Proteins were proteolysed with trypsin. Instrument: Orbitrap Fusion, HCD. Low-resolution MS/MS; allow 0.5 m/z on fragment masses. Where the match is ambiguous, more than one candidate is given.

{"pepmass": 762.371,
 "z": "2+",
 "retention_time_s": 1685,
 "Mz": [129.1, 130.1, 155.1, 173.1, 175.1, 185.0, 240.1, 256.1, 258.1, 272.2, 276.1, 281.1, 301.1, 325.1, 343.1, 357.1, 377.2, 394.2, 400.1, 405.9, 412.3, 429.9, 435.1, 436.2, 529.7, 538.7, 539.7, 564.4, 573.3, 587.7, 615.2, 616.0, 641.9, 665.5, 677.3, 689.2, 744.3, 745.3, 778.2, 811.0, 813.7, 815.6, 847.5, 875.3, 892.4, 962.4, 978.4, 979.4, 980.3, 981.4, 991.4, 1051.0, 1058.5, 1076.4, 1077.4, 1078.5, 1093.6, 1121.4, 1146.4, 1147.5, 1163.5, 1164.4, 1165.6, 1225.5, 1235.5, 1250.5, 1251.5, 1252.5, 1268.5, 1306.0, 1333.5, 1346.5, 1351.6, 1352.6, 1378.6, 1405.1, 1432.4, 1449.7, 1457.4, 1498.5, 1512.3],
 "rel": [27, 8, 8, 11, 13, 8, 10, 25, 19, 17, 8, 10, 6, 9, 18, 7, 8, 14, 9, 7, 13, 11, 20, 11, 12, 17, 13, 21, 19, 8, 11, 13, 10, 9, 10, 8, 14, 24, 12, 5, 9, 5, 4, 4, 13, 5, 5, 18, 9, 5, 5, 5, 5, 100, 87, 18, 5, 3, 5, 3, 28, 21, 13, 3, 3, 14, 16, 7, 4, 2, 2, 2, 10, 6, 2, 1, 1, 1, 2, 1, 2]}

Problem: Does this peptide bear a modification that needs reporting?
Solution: None.

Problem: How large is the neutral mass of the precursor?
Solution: Computed: 1522.727 Da. Method: (m/z − 1.00728) × 2.

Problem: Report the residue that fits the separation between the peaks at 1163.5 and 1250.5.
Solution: Measured gap 87.0 versus residue mass 87.0: a match to serine (S).

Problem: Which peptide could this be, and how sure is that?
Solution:
#1 ATTSSPSNTIEYPR [0.99]

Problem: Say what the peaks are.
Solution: b2-H2O at 155.1, b2 at 173.1, y1 at 175.1, b3-H2O at 256.1, y2 at 272.2, b4-H2O at 343.1, y3 at 435.1, y9-H2O^2 at 529.7, y9^2 at 538.7, y4 at 564.4, y10-H2O^2 at 573.3, y5 at 677.3, y6 at 778.2, b9 at 847.5, y7-NH3 at 875.3, y7 at 892.4, y8-NH3 at 962.4, y8 at 979.4, y8 13C at 980.3, y9-H2O at 1058.5, y9 at 1076.4, y10-NH3 at 1146.4, y10-NH3 13C at 1147.5, y10 at 1163.5, y10 13C at 1164.4, b12-NH3 at 1235.5, y11 at 1250.5, b12 at 1252.5, y12-H2O at 1333.5, y12 at 1351.6, y12 13C at 1352.6

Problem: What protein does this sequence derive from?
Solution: Zinc finger protein 830 (znf830, Q63ZM9), residues 81 to 94.

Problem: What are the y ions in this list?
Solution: y1, y2, y3, y4, y5, y6, y7, y8, y9, y10, y11 and y12.

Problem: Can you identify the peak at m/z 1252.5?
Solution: At m/z 1252.5: b12, corresponding to the first 12 residues (ATTSSPSNTIEY), charge 1+.